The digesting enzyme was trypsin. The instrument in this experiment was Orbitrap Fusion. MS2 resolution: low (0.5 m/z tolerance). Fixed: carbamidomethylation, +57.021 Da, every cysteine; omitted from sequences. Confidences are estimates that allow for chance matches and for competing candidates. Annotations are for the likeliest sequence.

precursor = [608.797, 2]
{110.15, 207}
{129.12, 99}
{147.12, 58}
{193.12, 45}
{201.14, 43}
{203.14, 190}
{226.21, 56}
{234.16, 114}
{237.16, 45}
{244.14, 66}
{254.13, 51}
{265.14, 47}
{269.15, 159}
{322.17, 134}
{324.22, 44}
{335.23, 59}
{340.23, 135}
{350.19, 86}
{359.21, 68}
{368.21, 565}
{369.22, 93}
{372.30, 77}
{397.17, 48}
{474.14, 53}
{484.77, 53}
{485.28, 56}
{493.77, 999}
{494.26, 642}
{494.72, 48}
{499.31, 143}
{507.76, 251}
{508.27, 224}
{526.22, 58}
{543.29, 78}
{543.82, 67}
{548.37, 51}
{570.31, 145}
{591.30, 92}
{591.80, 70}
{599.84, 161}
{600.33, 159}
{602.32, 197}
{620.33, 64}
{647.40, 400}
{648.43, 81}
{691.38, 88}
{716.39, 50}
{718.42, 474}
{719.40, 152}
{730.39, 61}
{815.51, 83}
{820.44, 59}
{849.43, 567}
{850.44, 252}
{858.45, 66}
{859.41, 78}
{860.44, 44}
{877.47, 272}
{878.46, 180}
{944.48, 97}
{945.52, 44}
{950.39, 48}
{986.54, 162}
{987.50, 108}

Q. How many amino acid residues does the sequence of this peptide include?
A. Peptide length = 11 residues.

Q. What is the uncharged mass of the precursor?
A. Neutral mass = 2 × (m/z − 1.00728) = 1215.579 Da.

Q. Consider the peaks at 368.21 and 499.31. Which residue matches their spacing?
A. Spacing 131.10 -> methionine (M), residue mass 131.04.

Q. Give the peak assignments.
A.
147.12 → y1
234.16 → y2
335.23 → y3
647.40 → y6
324.22 → y6 2+
718.42 → y7
849.43 → y8
986.54 → y9
493.77 → y9 2+
543.29 → y10 2+
368.21 → b3
499.31 → b4
570.31 → b5
129.12 → y1-H2O
350.19 → b3-H2O
203.14 → a2
340.23 → a3
599.84 → p-H2O 2+
110.15 → imm H
369.22 → b3 13C
648.43 → y6 13C
719.40 → y7 13C
850.44 → y8 13C
987.50 → y9 13C

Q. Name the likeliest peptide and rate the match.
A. MVHMAPNTTSK, probability 99%

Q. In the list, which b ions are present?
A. b3, b4 and b5.

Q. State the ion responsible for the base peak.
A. m/z 493.77 is labelled y9 2+, which refers to the last 9 residues (HMAPNTTSK), charge 2+.

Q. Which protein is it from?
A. FeS assembly protein SufB (Nmar_0495, A9A1A5), residues 332 to 342.

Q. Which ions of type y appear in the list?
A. y1, y2, y3, y6, y7, y8, y9 and y10.